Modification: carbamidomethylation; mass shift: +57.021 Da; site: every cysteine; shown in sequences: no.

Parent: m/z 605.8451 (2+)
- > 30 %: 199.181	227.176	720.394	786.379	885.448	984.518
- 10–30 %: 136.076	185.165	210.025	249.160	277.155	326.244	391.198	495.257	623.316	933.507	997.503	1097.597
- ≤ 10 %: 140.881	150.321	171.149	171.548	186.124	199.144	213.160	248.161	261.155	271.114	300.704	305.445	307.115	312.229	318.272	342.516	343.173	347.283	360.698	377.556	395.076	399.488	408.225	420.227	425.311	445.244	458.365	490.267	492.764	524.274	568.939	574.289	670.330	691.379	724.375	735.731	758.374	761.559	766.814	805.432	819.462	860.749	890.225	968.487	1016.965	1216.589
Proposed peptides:
- ILVVYQSFGGK, probability 0.99
Modified residues: none; Elemental formula: C58H91N13O15; Calculated mass: 1209.6758 Da; Precursor error: -0.1 ppm; Share of listed intensity explained: 66%; Cleavages seen: 8 of 10; Source protein: Flavodoxin (cbdbA1610, A0A916KNH8); Protein's organism: Dehalococcoides mccartyi
Peak assignments:
261.16,y3
408.23,y4
495.26,y5
623.32,y6
786.38,y7
885.45,y8
984.52,y9
492.76,y9++
1097.60,y10
227.18,b2
326.24,b3
425.31,b4
186.12,y2-H2O
391.20,y4-NH3
933.51,b8-NH3
199.18,a2
171.15,int(VV-CO)
185.17,int(LV-CO)
199.14,int(VV)
213.16,int(LV)
312.23,int(LVV)
490.27,int(VVYQ)
136.08,immonium Y

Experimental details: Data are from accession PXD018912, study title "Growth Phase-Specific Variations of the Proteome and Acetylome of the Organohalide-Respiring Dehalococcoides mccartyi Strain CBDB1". In terms of species, the sample is from Dehalococcoides mccartyi CBDB1. Cleavage enzyme: trypsin.